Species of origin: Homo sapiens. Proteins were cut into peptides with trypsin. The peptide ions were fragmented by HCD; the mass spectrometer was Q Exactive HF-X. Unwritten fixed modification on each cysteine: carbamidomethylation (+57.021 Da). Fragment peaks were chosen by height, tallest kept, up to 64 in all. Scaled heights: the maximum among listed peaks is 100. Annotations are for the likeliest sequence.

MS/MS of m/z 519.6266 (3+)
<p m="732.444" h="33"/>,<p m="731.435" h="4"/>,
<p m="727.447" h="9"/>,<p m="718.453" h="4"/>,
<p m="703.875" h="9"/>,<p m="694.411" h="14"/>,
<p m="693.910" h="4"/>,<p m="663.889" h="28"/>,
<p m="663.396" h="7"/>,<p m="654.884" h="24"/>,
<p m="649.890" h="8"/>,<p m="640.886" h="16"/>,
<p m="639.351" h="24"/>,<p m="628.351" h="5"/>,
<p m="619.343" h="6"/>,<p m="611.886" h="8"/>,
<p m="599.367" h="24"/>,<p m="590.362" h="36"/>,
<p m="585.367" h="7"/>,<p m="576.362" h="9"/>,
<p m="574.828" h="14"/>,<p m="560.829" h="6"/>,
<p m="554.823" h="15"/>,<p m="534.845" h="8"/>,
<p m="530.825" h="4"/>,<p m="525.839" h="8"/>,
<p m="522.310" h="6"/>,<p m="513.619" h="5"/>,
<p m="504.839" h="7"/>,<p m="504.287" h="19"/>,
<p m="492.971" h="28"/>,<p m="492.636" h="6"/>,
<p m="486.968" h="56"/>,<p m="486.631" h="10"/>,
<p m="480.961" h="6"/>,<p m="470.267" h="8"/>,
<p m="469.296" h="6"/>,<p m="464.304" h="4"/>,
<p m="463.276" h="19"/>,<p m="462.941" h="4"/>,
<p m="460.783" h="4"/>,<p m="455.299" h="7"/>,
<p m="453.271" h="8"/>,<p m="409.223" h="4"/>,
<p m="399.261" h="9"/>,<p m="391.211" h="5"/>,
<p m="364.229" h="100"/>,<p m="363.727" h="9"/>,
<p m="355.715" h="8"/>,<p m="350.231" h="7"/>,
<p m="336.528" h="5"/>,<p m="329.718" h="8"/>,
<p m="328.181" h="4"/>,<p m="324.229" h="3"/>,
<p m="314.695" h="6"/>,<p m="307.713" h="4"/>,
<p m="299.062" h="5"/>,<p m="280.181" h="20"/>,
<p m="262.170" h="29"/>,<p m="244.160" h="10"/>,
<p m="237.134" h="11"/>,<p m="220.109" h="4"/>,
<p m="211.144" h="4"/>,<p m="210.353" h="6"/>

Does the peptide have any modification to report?
Yes, the peptide is modified: a heavy SILAC label on R3, a heavy SILAC label on R5, phosphorylation on S6 and a SILAC label on K12.

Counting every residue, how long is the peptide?
12 residues long.

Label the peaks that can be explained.
211.144 [int(PI)] | 237.134 [b2] | 262.170 [y2-H2O] | 280.181 [y2] | 324.229 [int(PIL)] | 329.718 [b5++] | 364.229 [b6-H3PO4++] | 391.211 [y3-H2O] | 399.261 [b3] | 409.223 [y3] | 453.271 [int(PILE)] | 469.296 [b8-H3PO4++] | 486.968 [precursor-H3PO4+++] | 513.619 [precursor-H2O+++] | 522.310 [y4] | 525.839 [b9-H3PO4++] | 530.825 [y9-H3PO4++] | 574.828 [b9++] | 590.362 [b10-H3PO4++] | 611.886 [y10-H3PO4++] | 639.351 [b10++] | 654.884 [b11-H3PO4++] | 703.875 [b11++] | 727.447 [b6-H3PO4] | 732.444 [y6]

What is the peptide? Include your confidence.
* VHR(+6.02)PR(+6.02)S(+79.97)PILEEK(+4.03) | high, 99%